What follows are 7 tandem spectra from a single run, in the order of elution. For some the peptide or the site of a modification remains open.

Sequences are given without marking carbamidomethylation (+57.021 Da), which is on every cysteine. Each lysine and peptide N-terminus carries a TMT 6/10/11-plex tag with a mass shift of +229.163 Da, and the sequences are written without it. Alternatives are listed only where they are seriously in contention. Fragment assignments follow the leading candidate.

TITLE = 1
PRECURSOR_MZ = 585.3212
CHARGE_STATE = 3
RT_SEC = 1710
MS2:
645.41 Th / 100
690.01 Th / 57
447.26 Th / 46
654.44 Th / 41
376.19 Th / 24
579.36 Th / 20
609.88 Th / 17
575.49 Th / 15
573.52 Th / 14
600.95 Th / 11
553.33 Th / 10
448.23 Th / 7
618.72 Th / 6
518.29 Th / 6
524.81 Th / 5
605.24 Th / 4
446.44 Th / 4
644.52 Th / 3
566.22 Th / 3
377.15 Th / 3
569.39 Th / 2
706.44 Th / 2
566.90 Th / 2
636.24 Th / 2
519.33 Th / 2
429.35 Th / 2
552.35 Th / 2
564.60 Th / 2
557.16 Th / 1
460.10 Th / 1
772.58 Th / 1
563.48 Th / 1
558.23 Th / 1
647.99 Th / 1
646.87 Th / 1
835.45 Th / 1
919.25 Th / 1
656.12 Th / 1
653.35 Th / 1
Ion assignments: y1 at 376.19, y2 at 447.26, y3 at 518.29, y4 at 605.24, y5 at 706.44, y6 at 835.45, b8(2+) at 524.81, b9(2+) at 575.49, b10(2+) at 618.72, b11(2+) at 654.44, b12(2+) at 690.01, b9-H2O(2+) at 566.22, b10-H2O(2+) at 609.88, b11-H2O(2+) at 645.41, prec-H2O(3+) at 579.36, y1+i at 377.15, y2+i at 448.23, y3+i at 519.33
Sequence: QAGASQFETSAAK
Est. probability: 0.99
Intensity explained: 84%
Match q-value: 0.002

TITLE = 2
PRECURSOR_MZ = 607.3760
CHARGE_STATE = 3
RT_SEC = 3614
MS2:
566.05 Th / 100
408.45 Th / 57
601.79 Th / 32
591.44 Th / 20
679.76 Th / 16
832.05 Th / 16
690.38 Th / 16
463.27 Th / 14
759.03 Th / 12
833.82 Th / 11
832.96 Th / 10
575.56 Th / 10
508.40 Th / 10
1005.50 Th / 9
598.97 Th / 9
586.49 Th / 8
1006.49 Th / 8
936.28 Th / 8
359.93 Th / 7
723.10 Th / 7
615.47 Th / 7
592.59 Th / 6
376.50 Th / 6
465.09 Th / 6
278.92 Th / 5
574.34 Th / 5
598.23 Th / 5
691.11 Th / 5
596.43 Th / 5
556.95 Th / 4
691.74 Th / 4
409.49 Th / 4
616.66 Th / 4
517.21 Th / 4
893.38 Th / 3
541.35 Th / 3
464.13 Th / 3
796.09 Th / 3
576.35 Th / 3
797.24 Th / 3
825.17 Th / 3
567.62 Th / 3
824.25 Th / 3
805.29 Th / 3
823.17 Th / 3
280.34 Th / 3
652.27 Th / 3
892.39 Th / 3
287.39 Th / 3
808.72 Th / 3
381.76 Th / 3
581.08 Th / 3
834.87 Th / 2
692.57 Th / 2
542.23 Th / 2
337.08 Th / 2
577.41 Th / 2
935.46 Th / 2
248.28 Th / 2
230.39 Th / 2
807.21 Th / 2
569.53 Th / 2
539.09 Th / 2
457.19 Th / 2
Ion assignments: y2 at 463.27, y3 at 591.44, y4 at 690.38, y6 at 892.39, y7 at 1005.50, b3(2+) at 408.45, b5(2+) at 508.40, b6(2+) at 566.05, b7(2+) at 615.47, b8(2+) at 679.76, y3-NH3 at 574.34, y2+i at 464.13, y3+i at 592.59
Sequence: KLDLSN[+0.9840]VQSK
Est. probability: 0.99
Intensity explained: 50%
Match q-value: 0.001

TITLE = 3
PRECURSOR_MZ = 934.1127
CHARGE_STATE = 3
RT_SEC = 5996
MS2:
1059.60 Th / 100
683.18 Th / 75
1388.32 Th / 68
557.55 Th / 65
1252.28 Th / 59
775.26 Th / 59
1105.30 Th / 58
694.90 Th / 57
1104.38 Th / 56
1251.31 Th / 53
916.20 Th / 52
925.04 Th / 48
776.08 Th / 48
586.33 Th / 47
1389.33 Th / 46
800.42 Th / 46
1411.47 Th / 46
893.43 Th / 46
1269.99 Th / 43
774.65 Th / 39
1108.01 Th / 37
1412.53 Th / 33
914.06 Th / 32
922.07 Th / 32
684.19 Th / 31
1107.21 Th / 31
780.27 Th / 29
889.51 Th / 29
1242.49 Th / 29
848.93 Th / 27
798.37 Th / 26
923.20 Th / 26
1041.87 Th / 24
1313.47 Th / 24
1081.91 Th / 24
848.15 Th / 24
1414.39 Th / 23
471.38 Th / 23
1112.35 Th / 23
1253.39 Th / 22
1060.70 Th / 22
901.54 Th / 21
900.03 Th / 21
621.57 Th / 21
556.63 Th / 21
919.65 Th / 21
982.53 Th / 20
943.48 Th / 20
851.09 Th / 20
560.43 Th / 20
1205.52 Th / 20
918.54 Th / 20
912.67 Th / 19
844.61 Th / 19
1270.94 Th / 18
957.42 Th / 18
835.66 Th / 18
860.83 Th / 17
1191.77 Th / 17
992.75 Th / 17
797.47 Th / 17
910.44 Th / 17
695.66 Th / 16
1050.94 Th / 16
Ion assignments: y5 at 683.18, y6 at 797.47, y7 at 957.42, y8 at 1104.38, y9 at 1251.31, y10 at 1388.32, y10(2+) at 694.90, y13(2+) at 844.61, y18(2+) at 1108.01, b2 at 471.38, b3 at 586.33, b5 at 800.42, b9 at 1242.49, b12(2+) at 775.26, b13(2+) at 848.93, b16(2+) at 1059.60, b18(2+) at 1205.52, b19(2+) at 1269.99, b6-H2O at 910.44, y12(2+) or y6-NH3 at 780.27, b20(2+) or b10 at 1313.47, y5+i at 684.19, y10+i at 1389.33
Sequence: QLN[+0.9840]TIQNAEAVHFFCNYEESR
Est. probability: 0.85
Runners-up: Q[+0.9840]LNTIQNAEAVHFFCNYEESR (0.10)
These differ only in where the modification sits.
Intensity explained: 44%
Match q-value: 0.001

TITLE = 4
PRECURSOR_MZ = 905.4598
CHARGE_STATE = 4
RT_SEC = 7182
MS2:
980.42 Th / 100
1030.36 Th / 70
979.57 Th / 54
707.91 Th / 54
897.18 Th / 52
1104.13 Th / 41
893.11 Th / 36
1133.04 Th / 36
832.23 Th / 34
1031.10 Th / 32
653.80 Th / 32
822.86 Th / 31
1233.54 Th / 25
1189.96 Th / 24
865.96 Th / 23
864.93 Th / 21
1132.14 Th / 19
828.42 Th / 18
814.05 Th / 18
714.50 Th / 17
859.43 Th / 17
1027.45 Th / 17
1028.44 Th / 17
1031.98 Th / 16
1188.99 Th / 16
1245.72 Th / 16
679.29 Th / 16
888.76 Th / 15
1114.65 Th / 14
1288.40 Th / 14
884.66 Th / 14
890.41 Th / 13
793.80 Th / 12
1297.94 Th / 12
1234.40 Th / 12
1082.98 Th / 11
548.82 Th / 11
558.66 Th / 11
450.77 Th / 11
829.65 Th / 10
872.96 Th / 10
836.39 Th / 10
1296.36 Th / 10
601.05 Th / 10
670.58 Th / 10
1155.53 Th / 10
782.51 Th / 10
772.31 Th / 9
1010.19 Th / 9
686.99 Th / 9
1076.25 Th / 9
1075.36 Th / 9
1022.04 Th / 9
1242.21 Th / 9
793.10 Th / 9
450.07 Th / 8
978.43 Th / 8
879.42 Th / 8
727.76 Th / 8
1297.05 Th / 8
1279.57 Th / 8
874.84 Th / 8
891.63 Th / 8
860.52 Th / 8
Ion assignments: y13(2+) at 874.84, y15(2+) at 979.57, y15(3+) at 653.80, y16(2+) at 1030.36, y18(2+) at 1132.14, y19(2+) at 1188.99, y21(2+) at 1297.05, y21(3+) at 864.93, b5 at 714.50, b6 at 828.42, b8 at 1027.45, b9 at 1114.65, y12(2+) or y19(3+) at 793.10
Sequence: EGANINAQSQNGFTPLYMAAQEN[+0.9840]HIDVVK
Est. probability: 0.25
Runners-up: EGANINAQSQNGFTPLYMAAQ[+0.9840]ENHIDVVK (0.10); none of these (0.65)
These differ only in where the modification sits.

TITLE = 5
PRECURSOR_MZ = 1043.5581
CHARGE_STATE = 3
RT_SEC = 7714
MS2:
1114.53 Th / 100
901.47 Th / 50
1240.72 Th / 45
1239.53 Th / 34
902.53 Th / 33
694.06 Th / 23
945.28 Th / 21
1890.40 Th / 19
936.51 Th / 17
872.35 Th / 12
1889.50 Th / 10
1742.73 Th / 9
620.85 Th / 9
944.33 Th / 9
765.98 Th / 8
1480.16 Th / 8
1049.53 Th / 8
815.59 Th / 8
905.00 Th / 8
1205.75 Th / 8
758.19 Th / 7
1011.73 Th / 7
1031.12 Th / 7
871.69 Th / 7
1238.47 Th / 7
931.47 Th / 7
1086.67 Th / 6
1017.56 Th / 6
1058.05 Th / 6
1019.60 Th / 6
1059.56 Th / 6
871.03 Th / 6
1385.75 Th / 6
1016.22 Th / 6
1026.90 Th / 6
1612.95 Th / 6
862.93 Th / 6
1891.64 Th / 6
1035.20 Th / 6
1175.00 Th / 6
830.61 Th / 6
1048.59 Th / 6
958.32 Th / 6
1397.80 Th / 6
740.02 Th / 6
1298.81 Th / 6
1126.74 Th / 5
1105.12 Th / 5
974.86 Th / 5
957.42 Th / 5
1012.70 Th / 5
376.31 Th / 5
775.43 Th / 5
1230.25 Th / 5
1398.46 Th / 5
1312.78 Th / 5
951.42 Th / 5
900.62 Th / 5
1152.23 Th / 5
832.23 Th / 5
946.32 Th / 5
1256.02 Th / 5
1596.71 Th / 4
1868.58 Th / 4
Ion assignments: y1 at 376.31, y6 at 901.47, y9 at 1239.53, y9(2+) at 620.85, y10(2+) at 694.06, y12(2+) at 815.59, b7 at 958.32, b8 at 1059.56, b11 at 1398.46, b14 at 1742.73, b14(2+) at 872.35, b15(2+) at 945.28, b17(2+) at 1058.05, b18(2+) at 1114.53, b21(2+) at 1256.02, b22(2+) at 1312.78, b13-NH3 at 1596.71, b14-H2O(2+) at 862.93, b15-H2O(2+) at 936.51, y6+i at 902.53
Sequence: TPTSVN[+0.9840]QTPIETNEFPQLPEGLEK
Est. probability: 0.60
Runners-up: TPTSVNQ[+0.9840]TPIETNEFPQLPEGLEK (0.05); TPTSVNQTPIETN[+0.9840]EFPQLPEGLEK (0.05); none of these (0.30)
These differ only in where the modification sits.

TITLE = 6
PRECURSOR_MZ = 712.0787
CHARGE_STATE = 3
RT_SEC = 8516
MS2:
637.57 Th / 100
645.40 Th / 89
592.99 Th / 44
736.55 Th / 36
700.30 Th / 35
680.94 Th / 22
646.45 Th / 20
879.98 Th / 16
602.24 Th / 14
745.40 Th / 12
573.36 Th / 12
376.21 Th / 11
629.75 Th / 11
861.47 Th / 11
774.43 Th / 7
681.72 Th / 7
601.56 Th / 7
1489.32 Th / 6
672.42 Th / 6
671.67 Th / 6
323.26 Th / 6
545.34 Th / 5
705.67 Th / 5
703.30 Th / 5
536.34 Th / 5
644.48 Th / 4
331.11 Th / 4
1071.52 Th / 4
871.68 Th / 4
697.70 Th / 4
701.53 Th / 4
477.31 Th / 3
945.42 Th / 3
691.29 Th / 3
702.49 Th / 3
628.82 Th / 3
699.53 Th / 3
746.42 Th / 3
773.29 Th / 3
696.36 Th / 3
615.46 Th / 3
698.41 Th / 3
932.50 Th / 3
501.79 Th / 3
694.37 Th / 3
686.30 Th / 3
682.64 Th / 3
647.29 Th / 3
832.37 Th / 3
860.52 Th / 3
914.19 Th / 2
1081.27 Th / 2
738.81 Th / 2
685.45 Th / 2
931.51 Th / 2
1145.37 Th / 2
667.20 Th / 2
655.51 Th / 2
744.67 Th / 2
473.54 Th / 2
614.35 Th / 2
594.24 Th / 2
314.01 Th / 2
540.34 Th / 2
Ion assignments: y1 at 376.21, y2 at 477.31, y4 at 645.40, y4(2+) at 323.26, y5 at 774.43, y6 at 861.47, y7 at 932.50, b1 at 331.11, b5 at 685.45, b6 at 832.37, b8(2+) at 501.79, b9(2+) at 545.34, b10(2+) at 602.24, b11(2+) at 637.57, b12(2+) at 680.94, b13(2+) at 745.40, b16(2+) at 879.98, b9-H2O(2+) at 536.34, b10-H2O(2+) at 592.99, b13-H2O(2+) at 736.55, y4+i at 646.45
Sequence: TPIGSFLGSLASQ[+0.9840]PATK
Est. probability: 0.98
Intensity explained: 68%
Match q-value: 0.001

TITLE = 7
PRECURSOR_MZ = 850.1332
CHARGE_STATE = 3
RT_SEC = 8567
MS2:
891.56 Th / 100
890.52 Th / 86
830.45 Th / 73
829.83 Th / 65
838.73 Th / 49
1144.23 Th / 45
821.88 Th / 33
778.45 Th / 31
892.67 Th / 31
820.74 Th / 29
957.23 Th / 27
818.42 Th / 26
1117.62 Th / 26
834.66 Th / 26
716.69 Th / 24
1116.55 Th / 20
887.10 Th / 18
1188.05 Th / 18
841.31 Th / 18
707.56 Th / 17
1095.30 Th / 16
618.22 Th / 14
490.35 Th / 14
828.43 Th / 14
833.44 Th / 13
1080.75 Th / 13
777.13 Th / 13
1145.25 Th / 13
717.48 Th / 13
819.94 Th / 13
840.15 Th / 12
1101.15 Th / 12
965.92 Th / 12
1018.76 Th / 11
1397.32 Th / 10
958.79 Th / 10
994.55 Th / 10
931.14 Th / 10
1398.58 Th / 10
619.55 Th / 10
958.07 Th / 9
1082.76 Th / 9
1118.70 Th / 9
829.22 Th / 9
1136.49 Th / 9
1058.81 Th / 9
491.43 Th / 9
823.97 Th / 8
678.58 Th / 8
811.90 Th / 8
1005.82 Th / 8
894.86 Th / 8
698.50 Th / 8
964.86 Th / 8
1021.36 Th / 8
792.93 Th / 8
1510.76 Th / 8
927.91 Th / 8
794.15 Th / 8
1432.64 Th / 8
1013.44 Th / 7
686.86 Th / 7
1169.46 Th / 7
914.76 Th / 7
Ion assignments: y4 at 490.35, y5 at 618.22, y7 at 818.42, y13 at 1432.64, y13(2+) at 716.69, y15(2+) at 829.83, b6 at 890.52, b8 at 1116.55, b11(2+) at 707.56, b16(2+) at 965.92, b19(2+) at 1144.23, b20(2+) at 1188.05, b11-H2O(2+) at 698.50, b16-H2O(2+) at 957.23
Sequence: ITSFVIPEPSLTSQ[+0.9840]TVQEVSR
Est. probability: 0.75
Runners-up: none of these (0.25)

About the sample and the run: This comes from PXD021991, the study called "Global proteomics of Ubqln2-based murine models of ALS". The study covers Homo sapiens and Mus musculus. Experimental condition: material: hippocampus; tmt channels: Ubqln2 knockout and wild type littermates mixed; method: TMT10-plex SPS-MS3, Orbitrap Fusion; fraction: 2. Digestion enzyme: trypsin. Fragmentation was carried out by CID. Fragments were measured at unit resolution, so match them within 0.5 m/z.